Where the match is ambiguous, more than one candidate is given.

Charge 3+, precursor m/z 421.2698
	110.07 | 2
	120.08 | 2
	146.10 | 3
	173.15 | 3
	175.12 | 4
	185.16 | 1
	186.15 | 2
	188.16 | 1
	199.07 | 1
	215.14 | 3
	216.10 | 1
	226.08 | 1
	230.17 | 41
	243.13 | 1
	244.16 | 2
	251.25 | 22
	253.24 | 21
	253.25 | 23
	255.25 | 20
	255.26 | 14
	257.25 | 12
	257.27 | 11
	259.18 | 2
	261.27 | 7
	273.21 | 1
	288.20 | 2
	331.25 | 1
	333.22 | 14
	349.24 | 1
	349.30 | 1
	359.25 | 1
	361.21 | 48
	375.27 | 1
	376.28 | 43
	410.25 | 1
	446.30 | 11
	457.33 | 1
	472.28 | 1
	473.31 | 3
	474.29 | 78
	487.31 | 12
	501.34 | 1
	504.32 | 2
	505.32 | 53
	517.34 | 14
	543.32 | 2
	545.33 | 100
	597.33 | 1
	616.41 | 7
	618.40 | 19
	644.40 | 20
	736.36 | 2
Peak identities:
- 376.28: y_1 +K(tmt)
- 505.32: y_2 +E
- 618.40: y_3 +L
- 361.21: b_1 +(tmt)-M
- 474.29: b_2 +L
- 545.33: b_3 +A
- 644.40: b_4 +V
- 359.25: y_1-NH3
- 487.31: y_2-H2O
- 244.16: y_2-H2O++
- 333.22: a_1
- 446.30: a_2
- 517.34: a_3
- 616.41: a_4
- 215.14: int. LE-CO
- 243.13: int. LE
- 230.17: whole tag
Candidates: {"(tmt)-MLAVLEK(tmt)": 0.99}
Molecular formula: C52[13C]8H106N10[15N]2O14S | Monoisotopic mass: 1260.7881 Da | Explained intensity: 73% | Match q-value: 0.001 | Precursor neutral mass: 1260.788 Da | Residues whose order the peaks leave open: none

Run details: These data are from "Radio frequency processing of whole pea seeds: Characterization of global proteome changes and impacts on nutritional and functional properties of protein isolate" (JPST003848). In terms of species, the sample is from Lathyrus oleraceus subsp. oleraceus. Sample conditions: material: seed protein isolate. The protease here was trypsin. The mass spectrometer was Q Exactive.